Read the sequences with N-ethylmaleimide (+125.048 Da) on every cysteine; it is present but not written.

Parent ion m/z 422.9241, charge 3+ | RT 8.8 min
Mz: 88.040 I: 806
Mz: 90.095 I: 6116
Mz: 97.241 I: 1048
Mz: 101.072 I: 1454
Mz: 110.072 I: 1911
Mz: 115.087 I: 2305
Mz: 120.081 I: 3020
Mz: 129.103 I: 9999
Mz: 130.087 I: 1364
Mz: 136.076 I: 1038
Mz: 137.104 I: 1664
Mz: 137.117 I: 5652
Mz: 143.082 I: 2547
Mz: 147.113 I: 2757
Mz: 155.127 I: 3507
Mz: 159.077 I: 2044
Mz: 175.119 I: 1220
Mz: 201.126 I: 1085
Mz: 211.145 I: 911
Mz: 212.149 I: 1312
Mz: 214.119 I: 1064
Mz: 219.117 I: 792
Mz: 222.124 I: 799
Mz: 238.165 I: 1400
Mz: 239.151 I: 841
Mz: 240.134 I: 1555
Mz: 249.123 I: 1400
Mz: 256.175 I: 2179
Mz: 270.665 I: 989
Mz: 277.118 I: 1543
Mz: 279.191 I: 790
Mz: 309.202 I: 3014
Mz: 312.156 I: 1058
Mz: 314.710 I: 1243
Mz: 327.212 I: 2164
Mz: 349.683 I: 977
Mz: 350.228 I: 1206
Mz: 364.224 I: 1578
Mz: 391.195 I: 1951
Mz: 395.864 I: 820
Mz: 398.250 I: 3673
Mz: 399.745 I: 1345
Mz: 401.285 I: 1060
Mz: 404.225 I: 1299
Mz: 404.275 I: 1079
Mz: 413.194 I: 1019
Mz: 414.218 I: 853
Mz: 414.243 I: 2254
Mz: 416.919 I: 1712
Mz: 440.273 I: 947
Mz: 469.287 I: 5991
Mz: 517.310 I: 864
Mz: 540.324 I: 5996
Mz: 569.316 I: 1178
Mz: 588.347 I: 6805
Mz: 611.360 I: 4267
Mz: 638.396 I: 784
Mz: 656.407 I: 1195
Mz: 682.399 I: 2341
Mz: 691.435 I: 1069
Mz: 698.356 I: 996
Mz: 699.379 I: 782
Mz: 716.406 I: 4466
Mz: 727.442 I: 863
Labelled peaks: y1 +K[Label:13C(6)15N(2)] at 155.127, y2 +T at 256.175, y3 +A at 327.212, y4 +A at 398.250, y5 +A at 469.287, y6 +A at 540.324, y6++ at 270.665, y7 +A at 611.360, y8 +A at 682.399, b2++ +K[Label:13C(6)15N(2)]K[Label:13C(6)15N(2)] at 137.117, b3 +Q at 401.285, b6 +PSA at 656.407, b7 +A at 727.442, b7++ at 364.224, b8++ +A at 399.745, y2-H2O at 238.165, y2-NH3 at 239.151, y3-H2O at 309.202, b6-H2O at 638.396, precursor-H2O+++ at 416.919, internal AAA at 214.119, immonium Q at 101.072
Peptide matches:
* K[Label:13C(6)15N(2)]K[Label:13C(6)15N(2)]QPSAAAAAATK[Label:13C(6)15N(2)], secure, 99%
PTMs: a heavy SILAC label on K1, a heavy SILAC label on K2 and a heavy SILAC label on K13; Error: -1.0 ppm; Bond coverage: 10 of 12; Protein: LD07162p (vig, Q9V426); Organism: Drosophila melanogaster; Precursor neutral mass: 1265.750 Da; Stretches of unproven order: P4-S5

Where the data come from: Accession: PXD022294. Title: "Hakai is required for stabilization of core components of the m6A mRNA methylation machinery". Organism of origin: Drosophila melanogaster. Recorded for this sample: strain: S2R+; material: cells; silac mix: Hakai knockdown (heavy) vs lacZ control knockdown (light), forward. The peptides result from digestion with trypsin. Acquisition: HCD on Q Exactive Plus.